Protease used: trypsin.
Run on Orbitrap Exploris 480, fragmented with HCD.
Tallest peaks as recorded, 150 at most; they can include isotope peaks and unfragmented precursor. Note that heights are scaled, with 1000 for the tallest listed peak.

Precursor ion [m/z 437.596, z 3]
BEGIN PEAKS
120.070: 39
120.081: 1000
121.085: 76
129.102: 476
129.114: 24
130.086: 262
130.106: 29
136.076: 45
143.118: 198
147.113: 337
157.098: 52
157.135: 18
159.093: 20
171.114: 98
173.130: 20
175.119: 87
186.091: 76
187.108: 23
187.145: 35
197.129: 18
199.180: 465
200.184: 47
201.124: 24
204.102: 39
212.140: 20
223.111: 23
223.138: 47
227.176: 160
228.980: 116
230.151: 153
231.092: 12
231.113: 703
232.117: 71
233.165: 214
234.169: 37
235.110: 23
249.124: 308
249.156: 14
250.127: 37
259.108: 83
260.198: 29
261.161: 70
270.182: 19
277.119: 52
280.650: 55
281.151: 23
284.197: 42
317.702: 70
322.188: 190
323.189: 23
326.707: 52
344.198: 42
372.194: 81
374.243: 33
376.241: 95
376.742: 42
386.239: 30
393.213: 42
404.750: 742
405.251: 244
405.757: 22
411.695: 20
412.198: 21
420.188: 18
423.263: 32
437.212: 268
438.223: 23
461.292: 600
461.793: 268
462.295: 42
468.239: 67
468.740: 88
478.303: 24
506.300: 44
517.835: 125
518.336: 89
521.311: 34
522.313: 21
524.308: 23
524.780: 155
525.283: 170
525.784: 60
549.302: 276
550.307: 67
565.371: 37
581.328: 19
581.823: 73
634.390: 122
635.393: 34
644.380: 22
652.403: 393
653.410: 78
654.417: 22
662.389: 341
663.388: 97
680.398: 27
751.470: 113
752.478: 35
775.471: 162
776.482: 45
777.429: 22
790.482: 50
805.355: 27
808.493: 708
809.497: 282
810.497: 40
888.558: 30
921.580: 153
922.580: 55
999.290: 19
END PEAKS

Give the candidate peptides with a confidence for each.
EFLLGVSK(me)YIK
Confidence: high
Runners-up: -

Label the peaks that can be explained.
147.113 y1, 260.198 y2, 423.263 y3, 565.371 y4, 652.403 y5, 326.707 y5(2+), 751.470 y6, 376.241 y6(2+), 808.493 y7, 404.750 y7(2+), 921.580 y8, 461.292 y8(2+), 517.835 y9(2+), 277.119 b2, 129.102 y1-H2O, 130.086 y1-NH3, 405.251 y3-H2O, 634.390 y5-H2O, 317.702 y5-H2O(2+), 790.482 y7-H2O, 259.108 b2-H2O, 372.194 b3-H2O, 249.124 a2, 143.118 int LG-CO, 157.098 int GV, 171.114 int LG, 187.108 int VS, 199.180 int LL-CO, 212.140 int SK(me)-H2O, 227.176 int LL, 230.151 int SK(me), 233.165 int FL-CO, 261.161 int FL, 270.182 int LGV, 284.197 int LLG, 374.243 int FLL, 386.239 int GVSK(me), 393.213 int SK(me)Y, 506.300 int SK(me)YI, 120.081 Imm-F, 136.076 Imm-Y, 121.085 Imm-F 13C, 130.106 y1-H2O 13C, 200.184 int LL-CO 13C, 234.169 int FL-CO 13C, 250.127 a2 13C, 376.742 y6(2+) 13C, 461.793 y8(2+) 13C, 462.295 y8(2+) 13C2, 518.336 y9(2+) 13C, 635.393 y5-H2O 13C, 653.410 y5 13C, 654.417 y5 13C2, 752.478 y6 13C, 809.497 y7 13C, 810.497 y7 13C2, 922.580 y8 13C

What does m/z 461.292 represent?
The peak at m/z 461.292 belongs to y8(2+), i.e. the last 8 residues (LGVSKYIK), charge 2+.